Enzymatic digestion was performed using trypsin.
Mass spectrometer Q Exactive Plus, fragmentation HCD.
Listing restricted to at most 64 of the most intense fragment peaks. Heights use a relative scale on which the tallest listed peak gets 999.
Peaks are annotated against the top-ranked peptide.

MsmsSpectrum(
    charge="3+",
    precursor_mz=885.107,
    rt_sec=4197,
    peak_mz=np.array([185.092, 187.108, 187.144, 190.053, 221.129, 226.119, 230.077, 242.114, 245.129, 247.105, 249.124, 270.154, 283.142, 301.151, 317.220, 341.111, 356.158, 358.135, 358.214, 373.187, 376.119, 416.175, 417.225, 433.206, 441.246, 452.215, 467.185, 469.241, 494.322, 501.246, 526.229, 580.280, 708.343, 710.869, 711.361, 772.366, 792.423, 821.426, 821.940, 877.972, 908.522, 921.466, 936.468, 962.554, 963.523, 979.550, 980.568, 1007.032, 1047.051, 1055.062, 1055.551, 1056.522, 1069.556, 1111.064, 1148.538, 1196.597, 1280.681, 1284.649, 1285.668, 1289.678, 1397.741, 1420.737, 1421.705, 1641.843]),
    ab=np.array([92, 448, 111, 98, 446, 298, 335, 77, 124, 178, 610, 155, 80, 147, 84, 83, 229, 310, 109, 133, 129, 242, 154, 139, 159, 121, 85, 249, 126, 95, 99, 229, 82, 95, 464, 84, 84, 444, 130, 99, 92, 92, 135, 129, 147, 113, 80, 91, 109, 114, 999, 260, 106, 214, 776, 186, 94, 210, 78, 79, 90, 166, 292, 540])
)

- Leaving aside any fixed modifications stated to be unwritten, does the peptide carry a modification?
  Yes, it is modified: a heavy SILAC label on K14 and a heavy SILAC label on K23.

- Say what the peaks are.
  [(185.09, "PS internal"), (187.11, "b2"), (226.12, "QP internal"), (230.08, "ND internal"), (242.11, "PSG internal"), (245.13, "PF internal"), (270.15, "y2"), (283.14, "b3-H2O"), (301.15, "b3"), (356.16, "PSGN internal"), (358.14, "NDQ internal"), (358.21, "LPF internal"), (416.18, "b4"), (417.23, "y3"), (469.24, "PSGNL internal"), (494.32, "PFLK(+8.01) internal"), (526.23, "b5-H2O"), (580.28, "y4"), (708.34, "y5"), (821.43, "y6"), (877.97, "y14²⁺"), (936.47, "y7"), (1007.03, "y17²⁺"), (1047.05, "y18-NH3²⁺"), (1055.55, "y18²⁺"), (1111.06, "y19-NH3²⁺"), (1148.54, "y9"), (1284.65, "y10"), (1397.74, "y11"), (1641.84, "y13")]

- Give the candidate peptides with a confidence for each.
  SVNDQPSGNLPFLK(+8.01)PDDIQYFDK(+8.01), probability 99%

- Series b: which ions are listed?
  b2, b3 and b4.